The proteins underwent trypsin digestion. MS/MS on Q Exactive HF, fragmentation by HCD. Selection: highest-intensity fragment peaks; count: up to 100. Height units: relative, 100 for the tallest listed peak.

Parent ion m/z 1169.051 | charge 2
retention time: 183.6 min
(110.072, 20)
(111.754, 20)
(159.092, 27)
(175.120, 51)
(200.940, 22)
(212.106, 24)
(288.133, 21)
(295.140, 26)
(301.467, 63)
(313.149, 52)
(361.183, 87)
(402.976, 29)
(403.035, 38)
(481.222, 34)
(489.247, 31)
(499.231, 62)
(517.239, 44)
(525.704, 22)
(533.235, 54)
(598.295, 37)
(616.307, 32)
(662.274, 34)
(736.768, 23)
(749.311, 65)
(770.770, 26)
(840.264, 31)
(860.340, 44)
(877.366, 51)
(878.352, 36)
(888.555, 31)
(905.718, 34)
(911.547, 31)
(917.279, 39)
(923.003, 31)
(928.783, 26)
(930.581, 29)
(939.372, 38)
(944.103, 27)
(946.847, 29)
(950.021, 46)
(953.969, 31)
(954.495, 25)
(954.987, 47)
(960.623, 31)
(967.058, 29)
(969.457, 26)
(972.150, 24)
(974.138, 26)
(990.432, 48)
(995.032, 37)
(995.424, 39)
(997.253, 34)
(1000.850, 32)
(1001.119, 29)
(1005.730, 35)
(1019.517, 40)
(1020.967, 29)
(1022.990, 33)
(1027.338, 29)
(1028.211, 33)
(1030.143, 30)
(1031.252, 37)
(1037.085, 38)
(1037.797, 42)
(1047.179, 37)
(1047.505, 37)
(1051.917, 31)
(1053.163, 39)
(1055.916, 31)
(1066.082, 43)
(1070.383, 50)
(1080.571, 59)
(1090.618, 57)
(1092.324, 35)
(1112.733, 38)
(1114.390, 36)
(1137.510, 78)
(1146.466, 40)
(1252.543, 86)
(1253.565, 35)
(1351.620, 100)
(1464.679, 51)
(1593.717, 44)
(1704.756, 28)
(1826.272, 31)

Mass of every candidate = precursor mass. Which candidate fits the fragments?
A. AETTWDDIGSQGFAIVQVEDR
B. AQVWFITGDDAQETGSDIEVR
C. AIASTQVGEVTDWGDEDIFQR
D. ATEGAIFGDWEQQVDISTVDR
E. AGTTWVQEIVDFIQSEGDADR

Answer: E
Matched fragment ions of the b and y series: 1 for A, 1 for B, 1 for C, 1 for D and 14 for E.

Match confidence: 99%
Fragment ions:
mz,ion
159.092,imm. W
175.120,y_1
212.106,b_3-18
313.149,b_4-18
361.183,y_3
489.247,a_5
499.231,b_5-18
517.239,b_5
533.235,y_5
598.295,b_6-18
616.307,b_6
662.274,y_6
749.311,y_7
860.340,y_8-17
877.366,y_8
969.457,b_9-17
990.432,y_9
1137.510,y_10
1252.543,y_11
1351.620,y_12
1464.679,y_13
1593.717,y_14
1704.756,y_15-17